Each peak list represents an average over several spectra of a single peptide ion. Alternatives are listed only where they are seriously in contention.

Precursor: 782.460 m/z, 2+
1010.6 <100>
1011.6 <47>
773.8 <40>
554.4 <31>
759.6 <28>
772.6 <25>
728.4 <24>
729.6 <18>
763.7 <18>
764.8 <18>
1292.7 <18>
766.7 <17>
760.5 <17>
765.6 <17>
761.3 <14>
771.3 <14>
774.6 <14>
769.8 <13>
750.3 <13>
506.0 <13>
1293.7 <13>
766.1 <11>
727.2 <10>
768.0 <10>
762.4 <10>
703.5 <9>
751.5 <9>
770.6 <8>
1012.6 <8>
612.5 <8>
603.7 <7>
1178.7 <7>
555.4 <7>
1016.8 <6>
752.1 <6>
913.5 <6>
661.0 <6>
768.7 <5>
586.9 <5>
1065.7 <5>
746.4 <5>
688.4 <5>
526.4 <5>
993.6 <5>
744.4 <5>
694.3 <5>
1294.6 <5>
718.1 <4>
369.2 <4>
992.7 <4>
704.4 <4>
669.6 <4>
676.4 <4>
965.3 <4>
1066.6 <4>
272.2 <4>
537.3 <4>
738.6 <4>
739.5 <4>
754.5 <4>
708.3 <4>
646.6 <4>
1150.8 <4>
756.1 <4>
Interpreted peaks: 272.2: y_2, 703.5: y_6, 913.5: y_8, 1010.6: y_9, 506.0: y_9(2+), 612.5: y_11(2+), 669.6: y_12(2+), 554.4: b_5, 1065.7: b_10, 1178.7: b_11, 1292.7: b_12, 369.2: y_3-NH3, 993.6: y_9-NH3, 537.3: b_5-NH3, 526.4: a_5, 1150.8: a_11, 773.8: prec-H2O(2+), 555.4: b_5 isotope, 704.4: y_6 isotope, 1011.6: y_9 isotope, 1066.6: b_10 isotope, 1293.7: b_12 isotope
Suggested sequence: LLNGRPPLGFLNPR [confident]
Molecular formula: C72H118N22O17; Calculated mass: 1562.9045 Da; Source protein: Tripeptidyl-peptidase 1 (Tpp1, Q9EQV6); Protein positions: 493-506

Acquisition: Sample: Rattus norvegicus. MS/MS fragmentation: CID. Fragment m/z values are accurate only to about 0.5.